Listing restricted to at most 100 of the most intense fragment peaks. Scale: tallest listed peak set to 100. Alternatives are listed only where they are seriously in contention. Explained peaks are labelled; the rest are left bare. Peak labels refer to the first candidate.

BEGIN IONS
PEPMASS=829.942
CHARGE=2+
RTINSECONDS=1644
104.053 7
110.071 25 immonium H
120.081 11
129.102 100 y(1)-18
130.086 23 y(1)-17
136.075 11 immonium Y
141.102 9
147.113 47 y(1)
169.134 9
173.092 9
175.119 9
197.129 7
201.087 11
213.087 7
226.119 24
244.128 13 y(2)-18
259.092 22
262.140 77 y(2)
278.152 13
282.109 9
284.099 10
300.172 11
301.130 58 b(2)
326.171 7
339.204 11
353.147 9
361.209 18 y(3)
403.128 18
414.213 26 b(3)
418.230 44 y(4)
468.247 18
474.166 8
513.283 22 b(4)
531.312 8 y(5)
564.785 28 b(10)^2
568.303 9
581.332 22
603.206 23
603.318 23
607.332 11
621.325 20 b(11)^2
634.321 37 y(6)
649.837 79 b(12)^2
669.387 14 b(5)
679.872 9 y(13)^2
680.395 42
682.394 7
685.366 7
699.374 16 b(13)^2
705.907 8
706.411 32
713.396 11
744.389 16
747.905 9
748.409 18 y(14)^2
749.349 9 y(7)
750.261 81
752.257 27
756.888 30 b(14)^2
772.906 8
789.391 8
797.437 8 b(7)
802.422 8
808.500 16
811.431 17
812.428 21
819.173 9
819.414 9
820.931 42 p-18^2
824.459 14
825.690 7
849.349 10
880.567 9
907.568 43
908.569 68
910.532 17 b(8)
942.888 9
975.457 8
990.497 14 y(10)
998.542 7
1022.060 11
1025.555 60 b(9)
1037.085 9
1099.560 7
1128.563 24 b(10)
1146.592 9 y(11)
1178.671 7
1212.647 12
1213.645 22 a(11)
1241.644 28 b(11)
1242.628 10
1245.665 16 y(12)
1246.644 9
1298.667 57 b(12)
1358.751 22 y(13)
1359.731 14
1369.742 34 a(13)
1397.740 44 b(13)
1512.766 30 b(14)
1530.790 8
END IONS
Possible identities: {"YHIVRGALDCLGVDK": 0.99}
PTMs: none | Chemical formula: C73H119N21O21S | Theoretical neutral mass: 1657.8610 Da | Share of listed intensity explained: 56% | Bond coverage: 13 of 14 | Source protein: Small ribosomal subunit protein uS12 (rpsL, B2UMU4) | Residues: 95-109 | Neutral mass: 1657.869 Da | Order not shown by the fragments: G6-A7

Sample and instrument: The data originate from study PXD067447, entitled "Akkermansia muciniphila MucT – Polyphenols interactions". The sample was sourced from Akkermansia muciniphila ATCC BAA-835. Recorded for this sample: strain: MucT (ATCC BAA-835); material: cells; medium: basal medium; treatment: vehicle control; time: 21 h. Protein digestion was performed with trypsin. Fragment spectra were generated by HCD and measured on Orbitrap Exploris 480.